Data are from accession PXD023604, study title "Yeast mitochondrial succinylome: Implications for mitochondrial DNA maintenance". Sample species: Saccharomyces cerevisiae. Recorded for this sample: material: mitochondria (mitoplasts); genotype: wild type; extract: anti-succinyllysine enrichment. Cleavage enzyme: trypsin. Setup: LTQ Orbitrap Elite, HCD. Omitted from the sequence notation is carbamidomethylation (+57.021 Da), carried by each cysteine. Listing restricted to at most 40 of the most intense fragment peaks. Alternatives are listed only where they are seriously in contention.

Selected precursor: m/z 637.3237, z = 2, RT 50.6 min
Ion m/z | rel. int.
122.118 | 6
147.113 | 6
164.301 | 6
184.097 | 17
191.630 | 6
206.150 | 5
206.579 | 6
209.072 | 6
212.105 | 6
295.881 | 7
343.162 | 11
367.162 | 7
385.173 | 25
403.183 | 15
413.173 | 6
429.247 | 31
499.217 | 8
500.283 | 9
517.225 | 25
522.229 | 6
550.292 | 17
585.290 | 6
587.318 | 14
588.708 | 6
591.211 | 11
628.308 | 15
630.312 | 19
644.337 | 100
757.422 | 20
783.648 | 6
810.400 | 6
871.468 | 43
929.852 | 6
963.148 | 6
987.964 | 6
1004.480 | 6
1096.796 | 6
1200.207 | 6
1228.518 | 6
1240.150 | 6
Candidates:
1) SSK[+100.0160]NIGSAPNAK (0.90)
Monoisotopic mass: 1272.6310 Da; Precursor mass error: +1.5 ppm; Explained intensity: 68%; Bonds covered: 8 of 11; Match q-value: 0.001; Source protein: ATP synthase subunit f, mitochondrial (ATP17, Q06405); Protein's organism: Saccharomyces cerevisiae; Measured neutral mass: 1272.633 Da; Peptide ends: one end was not made by the enzyme
Assigned peaks: 147.113: y1; 429.247: y4; 500.283: y5; 587.318: y6; 644.337: y7; 757.422: y8; 871.468: y9; 550.292: y10 2+; 403.183: b3; 517.225: b4; 630.312: b5; 585.290: y11-NH3 2+; 385.173: b3-H2O; 499.217: b4-H2O; 212.105: int. PN; 343.162: int. K[+100.0160]N